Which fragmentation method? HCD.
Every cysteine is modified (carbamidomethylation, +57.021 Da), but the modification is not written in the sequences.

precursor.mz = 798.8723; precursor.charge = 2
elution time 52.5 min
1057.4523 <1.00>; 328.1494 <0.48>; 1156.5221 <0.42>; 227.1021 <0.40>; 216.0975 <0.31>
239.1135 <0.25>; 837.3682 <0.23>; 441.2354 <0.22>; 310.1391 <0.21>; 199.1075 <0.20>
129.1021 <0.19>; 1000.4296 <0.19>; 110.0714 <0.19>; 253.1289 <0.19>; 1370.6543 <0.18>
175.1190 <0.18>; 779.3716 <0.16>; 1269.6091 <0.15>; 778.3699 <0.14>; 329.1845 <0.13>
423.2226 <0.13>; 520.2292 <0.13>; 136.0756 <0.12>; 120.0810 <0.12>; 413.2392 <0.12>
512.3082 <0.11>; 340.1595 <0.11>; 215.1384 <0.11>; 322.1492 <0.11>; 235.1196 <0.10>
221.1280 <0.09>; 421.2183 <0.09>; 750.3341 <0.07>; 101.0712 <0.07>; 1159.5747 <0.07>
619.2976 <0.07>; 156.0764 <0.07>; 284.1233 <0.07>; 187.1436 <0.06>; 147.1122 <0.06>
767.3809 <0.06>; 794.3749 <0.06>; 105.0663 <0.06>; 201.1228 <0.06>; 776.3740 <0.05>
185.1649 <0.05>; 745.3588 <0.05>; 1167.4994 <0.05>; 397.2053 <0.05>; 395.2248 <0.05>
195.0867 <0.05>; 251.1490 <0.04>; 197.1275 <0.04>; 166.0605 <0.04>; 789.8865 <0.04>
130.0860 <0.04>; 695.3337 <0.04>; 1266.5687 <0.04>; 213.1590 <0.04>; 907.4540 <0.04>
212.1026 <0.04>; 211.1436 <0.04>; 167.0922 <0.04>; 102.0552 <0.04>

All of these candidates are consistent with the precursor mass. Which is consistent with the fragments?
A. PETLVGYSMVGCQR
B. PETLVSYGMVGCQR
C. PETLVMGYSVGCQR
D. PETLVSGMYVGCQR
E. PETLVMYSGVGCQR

(A)
For the b and y ions, the match counts are 13 for A, 11 for B, 10 for C, 10 for D and 10 for E.

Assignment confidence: 0.90
Ion assignments: y9 = 1057.4523, b3 = 328.1494, y10 = 1156.5221, b2 = 227.1021, y7 = 837.3682, b4 = 441.2354, b3-18 = 310.1391, a2 = 199.1075, y8 = 1000.4296, y12 = 1370.6543, y1 = 175.1190, y11 = 1269.6091, b4-18 = 423.2226, y4 = 520.2292, imm. Y = 136.0756, a4 = 413.2392, internal TL = 215.1384, y6 = 750.3341, imm. Q = 101.0712, y5 = 619.2976, internal TL-28 = 187.1436, internal LV-28 = 185.1649, internal TL-18 = 197.1275, internal LV = 213.1590, imm. E = 102.0552